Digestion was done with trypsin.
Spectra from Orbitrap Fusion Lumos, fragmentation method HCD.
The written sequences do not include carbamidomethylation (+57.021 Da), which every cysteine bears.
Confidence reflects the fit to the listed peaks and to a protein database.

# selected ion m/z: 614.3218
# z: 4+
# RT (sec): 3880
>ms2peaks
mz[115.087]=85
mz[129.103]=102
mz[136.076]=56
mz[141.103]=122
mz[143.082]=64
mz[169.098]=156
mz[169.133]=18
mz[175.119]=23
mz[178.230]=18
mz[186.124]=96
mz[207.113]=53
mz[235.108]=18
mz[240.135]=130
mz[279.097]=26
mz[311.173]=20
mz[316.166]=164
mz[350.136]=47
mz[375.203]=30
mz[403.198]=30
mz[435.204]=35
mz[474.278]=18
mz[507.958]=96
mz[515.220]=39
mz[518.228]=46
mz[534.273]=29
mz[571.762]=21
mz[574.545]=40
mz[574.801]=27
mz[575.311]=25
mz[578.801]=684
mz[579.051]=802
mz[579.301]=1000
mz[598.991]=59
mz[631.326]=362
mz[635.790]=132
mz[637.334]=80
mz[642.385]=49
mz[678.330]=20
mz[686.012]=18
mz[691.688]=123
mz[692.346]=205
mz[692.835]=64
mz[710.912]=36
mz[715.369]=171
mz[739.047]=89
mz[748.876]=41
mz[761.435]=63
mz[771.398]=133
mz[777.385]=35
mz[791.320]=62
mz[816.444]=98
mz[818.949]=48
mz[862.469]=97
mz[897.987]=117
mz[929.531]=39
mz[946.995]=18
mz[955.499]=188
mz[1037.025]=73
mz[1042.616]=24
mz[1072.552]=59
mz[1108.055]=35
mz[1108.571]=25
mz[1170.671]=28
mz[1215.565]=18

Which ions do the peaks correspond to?
* 175.119 = y1
* 435.204 = y3
* 534.273 = y4
* 631.326 = y5
* 316.166 = y5++
* 816.444 = y7
* 929.531 = y8
* 1042.616 = y9
* 1170.671 = y10
* 642.385 = y11++
* 710.912 = y12++
* 474.278 = y12+++
* 761.435 = y13++
* 507.958 = y13+++
* 818.949 = y14++
* 862.469 = y15++
* 575.311 = y15+++
* 897.987 = y16++
* 598.991 = y16+++
* 955.499 = y17++
* 637.334 = y17+++
* 1037.025 = y18++
* 691.688 = y18+++
* 1072.552 = y19++
* 715.369 = y19+++
* 739.047 = y20+++
* 771.398 = y21+++
* 578.801 = y21++++
* 143.082 = b2
* 240.135 = b3
* 311.173 = b4
* 115.087 = a2
* 141.103 = AP-CO internal
* 169.098 = AP internal
* 186.124 = GK internal
* 207.113 = AY-CO internal
* 235.108 = AY internal
* 279.097 = YD internal
* 350.136 = AYD internal
* 403.198 = PAAY internal
* 518.228 = PAAYD internal
* 136.076 = immonium Y
* 579.051 = y21++++ isotope
* 579.301 = y21++++ 2nd isotope

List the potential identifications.
1. AAPAAYDASDTHLQILGKPVMER (99%)